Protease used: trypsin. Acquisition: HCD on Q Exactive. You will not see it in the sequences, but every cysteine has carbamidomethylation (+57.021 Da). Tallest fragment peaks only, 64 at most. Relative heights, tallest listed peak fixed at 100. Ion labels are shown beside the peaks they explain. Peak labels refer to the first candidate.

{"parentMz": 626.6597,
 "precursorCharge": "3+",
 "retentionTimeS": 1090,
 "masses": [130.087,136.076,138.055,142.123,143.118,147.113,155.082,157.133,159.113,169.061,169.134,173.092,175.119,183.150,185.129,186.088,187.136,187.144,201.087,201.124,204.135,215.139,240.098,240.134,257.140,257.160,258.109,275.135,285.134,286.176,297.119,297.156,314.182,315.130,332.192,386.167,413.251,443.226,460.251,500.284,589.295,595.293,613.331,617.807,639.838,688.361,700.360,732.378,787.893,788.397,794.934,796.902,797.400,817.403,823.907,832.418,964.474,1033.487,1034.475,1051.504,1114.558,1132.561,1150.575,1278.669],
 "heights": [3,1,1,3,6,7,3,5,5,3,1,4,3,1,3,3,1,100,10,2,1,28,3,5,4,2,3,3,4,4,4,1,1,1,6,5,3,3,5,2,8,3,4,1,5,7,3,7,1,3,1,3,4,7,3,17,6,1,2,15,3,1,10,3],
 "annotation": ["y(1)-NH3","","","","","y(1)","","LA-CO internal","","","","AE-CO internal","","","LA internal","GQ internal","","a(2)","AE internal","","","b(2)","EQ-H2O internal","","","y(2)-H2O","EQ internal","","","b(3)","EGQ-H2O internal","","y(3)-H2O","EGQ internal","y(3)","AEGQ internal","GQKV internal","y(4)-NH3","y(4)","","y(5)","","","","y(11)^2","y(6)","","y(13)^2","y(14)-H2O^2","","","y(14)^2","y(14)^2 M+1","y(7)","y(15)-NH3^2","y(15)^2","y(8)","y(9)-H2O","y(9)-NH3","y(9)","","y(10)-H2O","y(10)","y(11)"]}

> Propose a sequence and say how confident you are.
  TLAEGQKVSFEVEQGQK (confidence 0.99)

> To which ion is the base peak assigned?
m/z 187.144 is due to a(2), that is, the first 2 residues (TL), charge 1+, minus CO.

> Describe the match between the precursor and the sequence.
Expected m/z 626.6583; deviation +2.2 ppm.

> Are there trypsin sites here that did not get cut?
1 altogether: after K7.

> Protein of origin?
Cold shock-like protein CspG (cspG, B6ESU0), residues 43 to 59.